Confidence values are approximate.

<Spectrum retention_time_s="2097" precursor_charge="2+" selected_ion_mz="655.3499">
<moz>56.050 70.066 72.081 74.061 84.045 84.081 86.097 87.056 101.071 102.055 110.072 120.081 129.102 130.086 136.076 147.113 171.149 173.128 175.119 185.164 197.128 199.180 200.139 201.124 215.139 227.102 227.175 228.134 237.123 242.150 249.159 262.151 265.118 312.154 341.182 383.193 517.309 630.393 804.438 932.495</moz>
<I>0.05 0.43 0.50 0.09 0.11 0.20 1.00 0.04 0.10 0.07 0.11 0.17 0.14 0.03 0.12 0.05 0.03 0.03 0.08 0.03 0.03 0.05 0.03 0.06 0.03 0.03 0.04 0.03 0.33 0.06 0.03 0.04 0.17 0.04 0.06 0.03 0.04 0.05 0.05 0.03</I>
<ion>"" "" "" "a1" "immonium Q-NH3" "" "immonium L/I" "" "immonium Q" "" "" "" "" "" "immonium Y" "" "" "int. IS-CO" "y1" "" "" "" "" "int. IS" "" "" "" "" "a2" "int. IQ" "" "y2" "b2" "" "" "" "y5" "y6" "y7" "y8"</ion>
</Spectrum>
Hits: {"TYIQC[Propionamide]IAAISR": "99%"}
Modifications: propionamide on C5; Monoisotopic mass: 1308.6860 Da; Mass error: -0.6 ppm; Bonds covered: 7 of 10; Protein match: Cullin-associated NEDD8-dissociated protein 1 (CAND1, Q86VP6); Species: Homo sapiens; Measured neutral mass: 1308.685 Da

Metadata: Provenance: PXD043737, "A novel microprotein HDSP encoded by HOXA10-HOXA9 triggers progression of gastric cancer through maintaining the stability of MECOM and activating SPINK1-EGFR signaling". The biological source of the sample is Homo sapiens. Digested with trypsin. Fragmentation was carried out by HCD, with Q Exactive HF as the instrument.